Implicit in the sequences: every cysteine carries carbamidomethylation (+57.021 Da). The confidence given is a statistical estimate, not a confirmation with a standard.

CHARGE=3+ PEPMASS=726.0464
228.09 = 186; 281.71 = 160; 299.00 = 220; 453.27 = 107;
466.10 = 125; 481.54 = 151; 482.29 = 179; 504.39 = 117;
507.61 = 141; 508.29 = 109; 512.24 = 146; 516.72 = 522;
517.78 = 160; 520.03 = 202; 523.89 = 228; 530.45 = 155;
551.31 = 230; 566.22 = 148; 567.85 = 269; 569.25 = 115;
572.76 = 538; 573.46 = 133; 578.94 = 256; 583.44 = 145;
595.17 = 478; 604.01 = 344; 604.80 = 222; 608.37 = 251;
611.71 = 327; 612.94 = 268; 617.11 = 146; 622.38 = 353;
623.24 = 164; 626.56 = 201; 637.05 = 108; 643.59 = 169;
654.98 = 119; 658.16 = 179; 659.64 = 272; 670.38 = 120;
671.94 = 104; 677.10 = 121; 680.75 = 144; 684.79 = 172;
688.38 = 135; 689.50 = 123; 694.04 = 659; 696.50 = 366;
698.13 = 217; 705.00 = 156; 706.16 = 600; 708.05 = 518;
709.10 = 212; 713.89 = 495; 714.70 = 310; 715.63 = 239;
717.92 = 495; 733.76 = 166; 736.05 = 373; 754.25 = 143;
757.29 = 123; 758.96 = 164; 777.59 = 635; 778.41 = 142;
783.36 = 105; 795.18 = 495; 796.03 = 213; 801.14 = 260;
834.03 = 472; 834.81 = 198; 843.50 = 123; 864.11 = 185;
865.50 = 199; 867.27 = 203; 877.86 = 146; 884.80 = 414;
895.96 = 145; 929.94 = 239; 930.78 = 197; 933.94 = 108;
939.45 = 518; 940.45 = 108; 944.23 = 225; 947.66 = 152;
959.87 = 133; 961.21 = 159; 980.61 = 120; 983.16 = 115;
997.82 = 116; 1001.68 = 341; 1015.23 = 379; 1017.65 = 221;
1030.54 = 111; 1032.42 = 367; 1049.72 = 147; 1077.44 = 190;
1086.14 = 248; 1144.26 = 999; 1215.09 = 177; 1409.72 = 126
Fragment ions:
  801.14 y7
  1144.26 y10 +PFV
  572.76 y10 2+
  608.37 y11 2+ +A
  777.59 y14 2+ +NPQ
  834.03 y15 2+ +I
  939.45 y17 2+ +PL
  299.00 b3 +QAV
  622.38 b6 +PLI
  736.05 b7 +N
  961.21 b9 +PQ
  1032.42 b10 +A
  516.72 b10 2+
  688.38 b13 2+ +PFV
  933.94 b18 2+
  1015.23 b19 2+ +Y
  623.24 b6 iso1
Likeliest peptide: QAVPLINPQAPFVGTGM[+15.9949]EYK
Conf.: 99%
PTMs: oxidation on M17
Elemental formula: C99H154N24O29S
Intensity explained: 27%
Order not fixed by the main ion series: Q1-V3, P4-L5, P8-Q9, P11-V13, G14-E18

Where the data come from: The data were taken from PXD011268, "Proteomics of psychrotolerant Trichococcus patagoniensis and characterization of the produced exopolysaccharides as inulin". The biological source of the sample is Trichococcus patagoniensis. Conditions of this sample: strain: DSM 18806T; material: cells; treatment: growth at 30 °C; extract: French press lysate, in-gel tryptic digest; fraction: gel slice a. Protease used: trypsin. Instrument: LTQ Orbitrap, CID. Fragment masses are of low resolution, good to about 0.5 m/z.